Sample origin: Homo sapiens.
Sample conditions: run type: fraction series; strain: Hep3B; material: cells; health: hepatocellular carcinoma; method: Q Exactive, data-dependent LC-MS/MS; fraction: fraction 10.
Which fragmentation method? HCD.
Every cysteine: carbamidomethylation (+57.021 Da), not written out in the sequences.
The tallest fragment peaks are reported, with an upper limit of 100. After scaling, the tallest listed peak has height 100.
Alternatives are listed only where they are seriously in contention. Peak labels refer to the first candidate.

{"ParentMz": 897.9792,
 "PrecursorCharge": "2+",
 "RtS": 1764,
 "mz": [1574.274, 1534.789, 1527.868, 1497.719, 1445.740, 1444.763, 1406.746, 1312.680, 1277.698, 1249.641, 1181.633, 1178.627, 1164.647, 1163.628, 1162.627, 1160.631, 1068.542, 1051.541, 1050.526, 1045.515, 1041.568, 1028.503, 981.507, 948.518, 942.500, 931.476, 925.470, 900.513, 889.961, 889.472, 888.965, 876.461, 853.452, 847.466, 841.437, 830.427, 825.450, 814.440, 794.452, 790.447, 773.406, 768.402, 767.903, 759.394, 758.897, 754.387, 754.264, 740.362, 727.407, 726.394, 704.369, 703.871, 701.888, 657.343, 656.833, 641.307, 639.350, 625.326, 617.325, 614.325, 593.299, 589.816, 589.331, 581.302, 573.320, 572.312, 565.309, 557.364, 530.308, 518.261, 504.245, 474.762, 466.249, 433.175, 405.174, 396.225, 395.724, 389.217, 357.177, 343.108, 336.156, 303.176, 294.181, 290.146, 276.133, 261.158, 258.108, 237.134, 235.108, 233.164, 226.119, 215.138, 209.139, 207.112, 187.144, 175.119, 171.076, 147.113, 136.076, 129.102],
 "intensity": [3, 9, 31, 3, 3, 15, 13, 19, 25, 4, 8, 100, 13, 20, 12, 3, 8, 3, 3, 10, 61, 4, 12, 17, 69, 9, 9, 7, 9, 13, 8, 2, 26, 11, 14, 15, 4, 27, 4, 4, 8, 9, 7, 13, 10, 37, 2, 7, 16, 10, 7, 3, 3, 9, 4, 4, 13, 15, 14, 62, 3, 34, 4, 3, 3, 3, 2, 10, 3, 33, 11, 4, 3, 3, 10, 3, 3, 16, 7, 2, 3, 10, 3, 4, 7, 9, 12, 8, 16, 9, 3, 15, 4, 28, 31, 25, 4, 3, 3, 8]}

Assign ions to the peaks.
y1 +R 175.119, y2 +D 290.146, y5 +PQV 614.325, y6 +L 727.407, y7 +S 814.440, y8 +Q 942.500, y9 +V 1041.568, y10 +H 1178.627, y10^2+ 589.816, y11 +V 1277.698, y11^2+ 639.350, y13 +QE 1534.789, y13^2+ 767.903, y14^2+ +F 841.437, b2 +IF 261.158, b3 +Q 389.217, b4 +E 518.261, b5 +V 617.325, b6 +H 754.387, b7 +V 853.452, b8 +Q 981.507, b9 +S 1068.542, b10 +L 1181.633, b12 +PQ 1406.746, b12^2+ 703.871, y8-17 925.470, y10-18 1160.631, y10-17^2+ 581.302, y13-18^2+ 758.897, y13-17^2+ 759.394, b9-18 1050.526, b10-18 1163.628, a2 233.164, a5 589.331, a6 726.394, precursor-18^2+ 888.965, precursor-17^2+ 889.472, int(VH-28) 209.139, int(PQ) 226.119, int(VH) 237.134, int(QE) 258.108, int(FQ) 276.133, int(QEV) 357.177, int(FQE) 405.174, int(FQEV) 504.245, y13^2+ 13C 768.402

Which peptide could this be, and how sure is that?
IFQEVHVQSLPQVDR - confident, 99%

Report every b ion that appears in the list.
b2, b3, b4, b5, b6, b7, b8, b9, b10 and b12.

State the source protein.
MMS19 nucleotide excision repair protein homolog (MMS19, Q96T76), residues 134 to 148.

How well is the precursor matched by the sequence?
The calculated m/z equals 897.9785; accordingly, the error equals +0.8 ppm.